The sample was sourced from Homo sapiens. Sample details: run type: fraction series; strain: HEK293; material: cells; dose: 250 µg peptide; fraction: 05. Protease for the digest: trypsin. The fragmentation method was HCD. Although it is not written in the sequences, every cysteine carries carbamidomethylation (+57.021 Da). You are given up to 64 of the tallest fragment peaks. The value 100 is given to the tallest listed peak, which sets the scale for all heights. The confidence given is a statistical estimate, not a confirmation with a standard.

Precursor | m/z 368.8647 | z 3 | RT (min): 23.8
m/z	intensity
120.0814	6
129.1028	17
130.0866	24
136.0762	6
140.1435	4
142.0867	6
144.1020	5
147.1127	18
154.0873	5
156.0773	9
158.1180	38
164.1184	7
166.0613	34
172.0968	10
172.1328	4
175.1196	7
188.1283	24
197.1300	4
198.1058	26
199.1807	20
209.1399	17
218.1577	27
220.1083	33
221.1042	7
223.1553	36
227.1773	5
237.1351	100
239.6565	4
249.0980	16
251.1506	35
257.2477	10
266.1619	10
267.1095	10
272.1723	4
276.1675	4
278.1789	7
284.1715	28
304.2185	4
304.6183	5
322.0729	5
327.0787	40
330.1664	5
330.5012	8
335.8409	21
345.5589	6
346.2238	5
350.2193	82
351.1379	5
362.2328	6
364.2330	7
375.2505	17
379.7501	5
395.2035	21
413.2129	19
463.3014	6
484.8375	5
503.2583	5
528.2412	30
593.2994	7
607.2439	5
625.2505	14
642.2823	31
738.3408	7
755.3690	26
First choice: VHILNDEHK - 99%
Molecular formula: C48H77N15O15
Calculated mass: 1103.5724 Da
Error: -0.1 ppm
Matched intensity: 62%
Cleavages seen: 8 of 8
Observed mass: 1103.572 Da
Stretches of unproven order: none
Annotated peaks:
120.0814	6	?
129.1028	17	y1-18
130.0866	24	y1-17
136.0762	6	?
140.1435	4	?
142.0867	6	?
144.1020	5	?
147.1127	18	y1
154.0873	5	?
156.0773	9	?
158.1180	38	?
164.1184	7	?
166.0613	34	?
172.0968	10	?
172.1328	4	?
175.1196	7	?
188.1283	24	?
197.1300	4	?
198.1058	26	y3-18^2
199.1807	20	int IL-28
209.1399	17	a2
218.1577	27	?
220.1083	33	?
221.1042	7	?
223.1553	36	int HI-28
227.1773	5	int IL
237.1351	100	b2
239.6565	4	?
249.0980	16	int EH-18
251.1506	35	int HI
257.2477	10	?
266.1619	10	y2-18
267.1095	10	int EH
272.1723	4	?
276.1675	4	?
278.1789	7	?
284.1715	28	y2
304.2185	4	?
304.6183	5	?
322.0729	5	?
327.0787	40	?
330.1664	5	?
330.5012	8	?
335.8409	21	y8^3
345.5589	6	?
346.2238	5	?
350.2193	82	b3
351.1379	5	?
362.2328	6	?
364.2330	7	int HIL
375.2505	17	?
379.7501	5	?
395.2035	21	y3-18
413.2129	19	y3
463.3014	6	b4
484.8375	5	?
503.2583	5	y8^2
528.2412	30	y4
593.2994	7	?
607.2439	5	?
625.2505	14	y5-17
642.2823	31	y5
738.3408	7	y6-17
755.3690	26	y6